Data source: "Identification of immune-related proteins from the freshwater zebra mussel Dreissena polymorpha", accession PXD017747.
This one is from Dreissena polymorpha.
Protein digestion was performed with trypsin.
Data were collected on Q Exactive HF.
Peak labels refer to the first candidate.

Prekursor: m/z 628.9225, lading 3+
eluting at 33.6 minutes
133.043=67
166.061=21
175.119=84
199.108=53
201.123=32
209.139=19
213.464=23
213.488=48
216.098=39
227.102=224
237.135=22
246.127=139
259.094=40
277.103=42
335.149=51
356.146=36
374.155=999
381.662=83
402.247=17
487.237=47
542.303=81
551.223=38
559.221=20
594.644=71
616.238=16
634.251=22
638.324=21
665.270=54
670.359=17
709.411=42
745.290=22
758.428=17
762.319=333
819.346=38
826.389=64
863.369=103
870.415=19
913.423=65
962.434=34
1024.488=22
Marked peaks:
- 175.12: y1 +R
- 335.15: y2 +C[Carbamidomethyl]
- 551.22: y4 +SE
- 665.27: y5 +N
- 762.32: y6 +P
- 381.66: y6^2
- 863.37: y7 +T
- 962.43: y8 +V
- 634.25: b6
- 559.22: b5-18
- 616.24: b6-18
- 745.29: b7-18
- 133.04: a1
- 246.13: a2
Call: C[Carbamidomethyl]IDTSGEC[Carbamidomethyl]VTPNSEC[Carbamidomethyl]R
How sure: very strong, 99%
Competing matches: nothing close
PTMs: carbamidomethylation on C1, carbamidomethylation on C8 and carbamidomethylation on C15
Intensity explained: 33%
Observed mass: 1883.746 Da
Order not fixed by the main ion series: C1-G6, E7-C8, S13-E14